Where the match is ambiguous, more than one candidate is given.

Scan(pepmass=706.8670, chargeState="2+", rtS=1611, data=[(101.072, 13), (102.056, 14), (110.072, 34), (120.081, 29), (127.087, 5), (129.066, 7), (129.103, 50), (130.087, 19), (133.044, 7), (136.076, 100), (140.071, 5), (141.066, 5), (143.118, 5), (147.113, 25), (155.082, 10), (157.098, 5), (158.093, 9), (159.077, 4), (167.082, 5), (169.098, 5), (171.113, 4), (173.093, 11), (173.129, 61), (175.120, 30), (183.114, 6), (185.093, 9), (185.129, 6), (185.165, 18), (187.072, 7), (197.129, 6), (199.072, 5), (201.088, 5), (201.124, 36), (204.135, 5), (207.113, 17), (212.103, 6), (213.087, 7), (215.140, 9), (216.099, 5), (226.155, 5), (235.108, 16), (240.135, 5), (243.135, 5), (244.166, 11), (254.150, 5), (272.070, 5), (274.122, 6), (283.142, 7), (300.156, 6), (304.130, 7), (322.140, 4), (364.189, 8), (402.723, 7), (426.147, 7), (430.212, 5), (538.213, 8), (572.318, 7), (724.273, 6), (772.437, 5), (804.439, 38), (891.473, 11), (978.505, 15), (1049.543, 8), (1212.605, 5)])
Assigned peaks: y1 175.120, y8 804.439, y8^2 402.723, y9 891.473, y10 978.505, y11 1049.543, y12 1212.605, b2 201.124, b3 364.189, y1-NH3 158.093, b2-H2O 183.114, a2 173.129, GA-CO internal 101.072, PG-CO internal 127.087, GA internal 129.066, AS-H2O internal 141.066, PG internal 155.082, SP-CO internal 157.098, AS internal 159.077, SP-H2O internal 167.082, SP internal 185.093, YA-CO internal 207.113, PGG internal 212.103, YA internal 235.108, PGGA internal 283.142, YAS-H2O internal 304.130, YAS internal 322.140, PGGAF internal 430.212, Imm-F 120.081, Imm-Y 136.076
Match: TVYASSPGGAFVTR (prob. 90%)
Modifications: none
Elemental formula: C63H97N17O20
Precursor error: +7.0 ppm
Intensity explained: 60%
Bond coverage: 6 of 13
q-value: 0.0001
Protein's organism: Cavia porcellus
Observed mass: 1411.719 Da

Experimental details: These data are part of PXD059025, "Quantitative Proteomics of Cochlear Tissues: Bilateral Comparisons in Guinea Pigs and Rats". The study's record names Rattus norvegicus and Cavia porcellus. The sample: run type: fraction series; material: cochlea (whole tissue); health: healthy; extract: SDS-PAGE in-gel trypsin digest; fraction: gel slice 4. Proteolysis was carried out with trypsin. Instrument = Q Exactive; fragmentation = HCD.